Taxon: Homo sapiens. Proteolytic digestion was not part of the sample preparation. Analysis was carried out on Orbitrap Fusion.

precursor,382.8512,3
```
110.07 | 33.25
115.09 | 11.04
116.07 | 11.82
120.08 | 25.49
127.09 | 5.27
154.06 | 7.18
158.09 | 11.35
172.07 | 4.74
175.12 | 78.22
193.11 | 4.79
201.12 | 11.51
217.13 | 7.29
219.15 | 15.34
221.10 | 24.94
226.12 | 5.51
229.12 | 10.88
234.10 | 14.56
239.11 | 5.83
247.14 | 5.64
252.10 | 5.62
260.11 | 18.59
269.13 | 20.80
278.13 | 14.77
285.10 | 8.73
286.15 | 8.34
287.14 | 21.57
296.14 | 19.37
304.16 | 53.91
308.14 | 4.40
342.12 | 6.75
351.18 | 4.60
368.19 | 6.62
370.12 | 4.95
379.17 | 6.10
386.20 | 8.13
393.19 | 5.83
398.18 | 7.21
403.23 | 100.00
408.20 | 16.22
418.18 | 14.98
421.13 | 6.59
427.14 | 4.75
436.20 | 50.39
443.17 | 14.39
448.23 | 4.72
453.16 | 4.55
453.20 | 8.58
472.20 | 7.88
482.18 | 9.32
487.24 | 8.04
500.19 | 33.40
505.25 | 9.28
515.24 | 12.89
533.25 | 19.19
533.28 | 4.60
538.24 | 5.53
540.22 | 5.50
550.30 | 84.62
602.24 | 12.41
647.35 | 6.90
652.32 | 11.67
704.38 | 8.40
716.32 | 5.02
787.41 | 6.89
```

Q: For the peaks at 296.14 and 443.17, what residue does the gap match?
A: For a gap of 147.03, the match is methionine (M) with oxidation, with residue mass 147.04.

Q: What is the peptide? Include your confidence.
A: GTHM(+15.99)GPFVER, 99%

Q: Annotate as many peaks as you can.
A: 175.12 (y1+) | 304.16 (y2+) | 403.23 (y3+) | 550.30 (y4+) | 647.35 (y5+) | 704.38 (y6+) | 296.14 (b3+) | 443.17 (b4+) | 500.19 (b5+) | 158.09 (y1-NH3+) | 286.15 (y2-H2O+) | 287.14 (y2-NH3+) | 386.20 (y3-NH3+) | 787.41 (y7-CH4SO+) | 278.13 (b3-H2O+) | 379.17 (b4-CH4SO+) | 436.20 (b5-CH4SO+) | 482.18 (b5-H2O+) | 533.25 (b6-CH4SO+) | 472.20 (a5+) | 201.12 (int(VE-CO)) | 219.15 (int(FV-CO)) | 221.10 (int(TH-H2O)) | 229.12 (int(VE)) | 239.11 (int(TH)) | 247.14 (int(FV)) | 285.10 (int(HM(+15.99))) | 342.12 (int(HM(+15.99)G)) | 110.07 (immonium H) | 120.08 (immonium F)

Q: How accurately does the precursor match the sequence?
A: The theoretical value, m/z 382.8502, yields a relative error of +2.6 ppm.

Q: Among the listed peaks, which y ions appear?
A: y1, y2, y3, y4, y5 and y6.

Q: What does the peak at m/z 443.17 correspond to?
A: For m/z 443.17, the assignment is b4+: the first 4 residues (GTHM), charge 1+.

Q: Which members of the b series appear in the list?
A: b3, b4 and b5.